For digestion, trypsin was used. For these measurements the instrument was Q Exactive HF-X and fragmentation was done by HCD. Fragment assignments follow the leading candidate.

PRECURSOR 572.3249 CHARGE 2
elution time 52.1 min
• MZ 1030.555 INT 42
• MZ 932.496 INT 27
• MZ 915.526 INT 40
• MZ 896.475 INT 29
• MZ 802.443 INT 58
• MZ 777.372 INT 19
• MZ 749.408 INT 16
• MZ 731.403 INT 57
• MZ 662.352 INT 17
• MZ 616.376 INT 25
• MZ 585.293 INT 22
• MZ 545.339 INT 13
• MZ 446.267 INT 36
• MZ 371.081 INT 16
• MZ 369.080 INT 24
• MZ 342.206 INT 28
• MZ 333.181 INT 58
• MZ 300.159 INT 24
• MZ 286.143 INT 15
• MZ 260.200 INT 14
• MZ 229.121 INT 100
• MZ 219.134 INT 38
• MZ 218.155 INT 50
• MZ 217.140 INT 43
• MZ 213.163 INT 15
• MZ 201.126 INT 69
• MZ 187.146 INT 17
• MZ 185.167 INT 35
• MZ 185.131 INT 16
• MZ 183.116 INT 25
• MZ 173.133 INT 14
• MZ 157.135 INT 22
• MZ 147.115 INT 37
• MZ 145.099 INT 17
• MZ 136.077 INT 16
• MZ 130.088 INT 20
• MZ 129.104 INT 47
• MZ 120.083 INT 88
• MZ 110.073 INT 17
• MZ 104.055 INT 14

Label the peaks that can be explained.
{"y1+": 147.115, "y2+": 218.155, "y3+": 333.181, "y4+": 446.267, "y5+": 545.339, "y6+": 616.376, "y7+": 731.403, "y8+": 802.443, "y9+": 915.526, "y10+": 1030.555, "b2+": 229.121, "b3+": 342.206, "y1-H2O+": 129.104, "y1-NH3+": 130.088, "a2+": 201.126, "internal LA-CO": 157.135, "internal LA": 185.131, "internal VL-CO": 185.167, "internal VL": 213.163, "internal DAV": 286.143, "internal DLA": 300.159}

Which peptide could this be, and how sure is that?
1. IDLADAVLN(deam)AK [98%]

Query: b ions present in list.
b2 and b3.

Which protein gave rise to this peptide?
Uncharacterized protein (CKN69_04945, A0A7Z8G5R7, Carnobacterium divergens), residues 180 to 190 (not unique: other genes encoding it, 1).

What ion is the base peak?
It is b2+ at m/z 229.121: the first 2 residues (ID), charge 1+.